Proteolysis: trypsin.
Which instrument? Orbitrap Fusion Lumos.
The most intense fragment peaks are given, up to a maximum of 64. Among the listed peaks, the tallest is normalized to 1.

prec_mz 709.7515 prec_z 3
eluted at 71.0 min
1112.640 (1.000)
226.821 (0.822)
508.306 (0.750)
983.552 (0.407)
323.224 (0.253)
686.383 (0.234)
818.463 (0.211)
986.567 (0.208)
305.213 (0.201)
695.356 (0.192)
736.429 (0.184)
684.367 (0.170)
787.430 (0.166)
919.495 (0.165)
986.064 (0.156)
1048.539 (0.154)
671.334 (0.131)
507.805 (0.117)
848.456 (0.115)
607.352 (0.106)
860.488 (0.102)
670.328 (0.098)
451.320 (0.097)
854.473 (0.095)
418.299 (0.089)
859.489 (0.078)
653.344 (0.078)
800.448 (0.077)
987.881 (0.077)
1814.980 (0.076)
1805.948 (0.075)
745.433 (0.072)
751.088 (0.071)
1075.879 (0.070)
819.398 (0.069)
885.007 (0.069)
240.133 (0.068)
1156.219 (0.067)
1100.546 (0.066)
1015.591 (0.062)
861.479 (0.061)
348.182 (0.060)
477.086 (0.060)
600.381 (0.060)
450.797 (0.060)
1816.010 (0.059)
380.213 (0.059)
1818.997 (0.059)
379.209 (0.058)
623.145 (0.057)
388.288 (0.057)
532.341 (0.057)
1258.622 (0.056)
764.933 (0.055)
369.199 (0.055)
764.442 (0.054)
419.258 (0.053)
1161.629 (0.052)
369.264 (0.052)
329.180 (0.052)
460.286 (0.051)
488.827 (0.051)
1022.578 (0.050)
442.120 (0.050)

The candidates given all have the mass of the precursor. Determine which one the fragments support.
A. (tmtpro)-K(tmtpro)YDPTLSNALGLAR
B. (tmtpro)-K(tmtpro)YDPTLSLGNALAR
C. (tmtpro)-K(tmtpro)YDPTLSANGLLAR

Candidate A, (tmtpro)-K(tmtpro)YDPTLSNALGLAR. Matched ions (b and y): 9 for A, 7 for B and 7 for C.

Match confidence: very strong
Explained peaks: 305.213 (whole tag), 369.264 (b(1)++), 450.797 (b(2)++), 508.306 (b(3)++), 600.381 (y(6)+), 607.352 (b(5)++), 764.442 (b(8)++), 885.007 (b(11)++), 1015.591 (b(3)+), 1112.640 (b(4)+)